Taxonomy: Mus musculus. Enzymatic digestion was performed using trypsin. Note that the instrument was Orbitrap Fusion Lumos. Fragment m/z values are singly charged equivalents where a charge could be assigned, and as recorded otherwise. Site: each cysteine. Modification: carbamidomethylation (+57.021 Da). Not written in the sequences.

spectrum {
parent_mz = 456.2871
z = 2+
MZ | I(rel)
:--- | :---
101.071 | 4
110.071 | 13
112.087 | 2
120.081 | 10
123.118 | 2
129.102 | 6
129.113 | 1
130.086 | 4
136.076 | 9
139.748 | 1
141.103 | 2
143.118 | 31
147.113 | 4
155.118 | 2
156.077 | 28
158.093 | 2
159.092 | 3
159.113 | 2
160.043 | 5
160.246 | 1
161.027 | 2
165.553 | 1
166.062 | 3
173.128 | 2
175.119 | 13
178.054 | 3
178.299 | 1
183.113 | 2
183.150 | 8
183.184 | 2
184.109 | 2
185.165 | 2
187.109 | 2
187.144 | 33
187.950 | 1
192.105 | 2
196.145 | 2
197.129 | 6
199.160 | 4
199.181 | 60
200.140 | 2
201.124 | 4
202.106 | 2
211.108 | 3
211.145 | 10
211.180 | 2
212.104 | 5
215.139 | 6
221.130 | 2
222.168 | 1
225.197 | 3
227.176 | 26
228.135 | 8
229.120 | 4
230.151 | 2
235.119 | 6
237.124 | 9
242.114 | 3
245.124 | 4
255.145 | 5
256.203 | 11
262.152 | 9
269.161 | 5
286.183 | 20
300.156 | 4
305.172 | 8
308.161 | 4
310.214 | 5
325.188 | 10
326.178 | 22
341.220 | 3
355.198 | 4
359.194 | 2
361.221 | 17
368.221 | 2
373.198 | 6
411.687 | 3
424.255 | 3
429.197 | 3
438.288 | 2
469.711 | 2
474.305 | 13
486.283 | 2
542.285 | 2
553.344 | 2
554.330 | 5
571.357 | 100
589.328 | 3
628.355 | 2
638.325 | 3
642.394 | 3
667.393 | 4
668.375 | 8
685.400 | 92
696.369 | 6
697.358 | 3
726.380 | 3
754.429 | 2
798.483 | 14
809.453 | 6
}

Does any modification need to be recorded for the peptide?
Modifications to report: none.

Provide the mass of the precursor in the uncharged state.
910.560 Da, from (m/z − 1.00728) × 2.

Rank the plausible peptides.
LLNPLVSR
ID confidence: near certain

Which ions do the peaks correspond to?
112.087 (Imm-R-NH3), 129.113 (Imm-R), 158.093 (y1-NH3), 159.113 (int VS-CO), 175.119 (y1), 183.150 (int PL-CO), 184.109 (int NP-CO), 187.109 (int VS), 199.181 (a2), 200.140 (int LN-CO), 211.145 (int PL), 212.104 (int NP), 227.176 (b2), 228.135 (int LN), 245.124 (y2-NH3), 262.152 (y2), 286.183 (y5 2+), 310.214 (int PLV), 325.188 (int LNP), 341.220 (b3), 361.221 (y3), 424.255 (int NPLV), 474.305 (y4), 553.344 (y5-H2O), 554.330 (y5-NH3), 571.357 (y5), 667.393 (y6-H2O), 668.375 (y6-NH3), 685.400 (y6), 798.483 (y7)

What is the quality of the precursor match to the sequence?
The calculated m/z is 456.2873, so the error is -0.4 ppm.